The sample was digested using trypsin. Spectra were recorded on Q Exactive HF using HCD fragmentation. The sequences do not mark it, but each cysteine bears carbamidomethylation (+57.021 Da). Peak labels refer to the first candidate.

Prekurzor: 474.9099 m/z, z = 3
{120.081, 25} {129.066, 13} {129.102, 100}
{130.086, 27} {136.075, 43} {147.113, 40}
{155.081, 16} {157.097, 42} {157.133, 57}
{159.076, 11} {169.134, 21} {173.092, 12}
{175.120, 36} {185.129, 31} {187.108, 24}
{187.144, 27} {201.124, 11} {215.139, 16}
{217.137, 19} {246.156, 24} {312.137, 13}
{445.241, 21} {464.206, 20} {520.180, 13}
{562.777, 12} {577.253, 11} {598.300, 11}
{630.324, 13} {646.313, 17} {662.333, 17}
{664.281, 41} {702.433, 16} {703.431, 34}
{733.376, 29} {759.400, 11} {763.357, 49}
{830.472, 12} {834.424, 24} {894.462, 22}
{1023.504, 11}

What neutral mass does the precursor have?
Neutral mass = 3 × (m/z − 1.00728) = 1421.708 Da.

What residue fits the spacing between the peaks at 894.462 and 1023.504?
Here the gap is 129.042, a match for glutamate (E) with its residue mass of 129.043.

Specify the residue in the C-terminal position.
K, that is, lysine.

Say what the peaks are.
147.113 -> y1 +K, 894.462 -> y7, 1023.504 -> y8 +E, 562.777 -> y9++ +T, 598.300 -> y10++ +A, 662.333 -> y12++ +GA, 157.097 -> b2 +VG, 130.086 -> y1-NH3, 630.324 -> y12-CH4SO++, 129.102 -> a2

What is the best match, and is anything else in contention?
VGAATETELKEM(ox)K, 0.99